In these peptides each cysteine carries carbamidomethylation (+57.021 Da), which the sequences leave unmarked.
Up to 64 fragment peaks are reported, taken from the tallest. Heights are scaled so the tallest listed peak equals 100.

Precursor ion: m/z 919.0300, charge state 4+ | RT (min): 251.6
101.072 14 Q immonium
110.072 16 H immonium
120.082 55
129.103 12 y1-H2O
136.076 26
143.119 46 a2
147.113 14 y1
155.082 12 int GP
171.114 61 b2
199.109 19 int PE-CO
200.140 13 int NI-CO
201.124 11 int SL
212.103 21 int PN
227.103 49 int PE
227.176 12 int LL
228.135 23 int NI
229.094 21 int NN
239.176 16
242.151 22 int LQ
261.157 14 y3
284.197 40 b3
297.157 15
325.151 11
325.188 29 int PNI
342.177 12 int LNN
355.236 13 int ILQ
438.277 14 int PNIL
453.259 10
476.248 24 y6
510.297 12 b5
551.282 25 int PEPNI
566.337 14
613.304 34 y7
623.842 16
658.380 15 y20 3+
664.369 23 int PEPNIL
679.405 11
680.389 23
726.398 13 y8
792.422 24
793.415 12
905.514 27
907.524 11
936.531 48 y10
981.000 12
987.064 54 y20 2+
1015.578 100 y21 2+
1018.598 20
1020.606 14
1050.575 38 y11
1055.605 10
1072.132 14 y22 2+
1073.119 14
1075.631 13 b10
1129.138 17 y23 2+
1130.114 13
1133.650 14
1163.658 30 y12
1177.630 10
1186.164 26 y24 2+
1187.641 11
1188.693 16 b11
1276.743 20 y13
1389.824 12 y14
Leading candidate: GLLPEPNILQLLNNLGPSASLQLLLNPLLHGSAGGK isolated at M+1 (confidence 90%)
Formula: C166H279N45O48 | Theoretical neutral mass: 3671.0774 Da | Observed mass: 3672.091 Da (M+1 peak) | Residues the ladder does not order: G1-L2, P4-E5, P6-Q10, P17-Q22, P27-L28, G31-A33

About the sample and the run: The biological source of the sample is Homo sapiens. The experiment used HCD for fragmentation.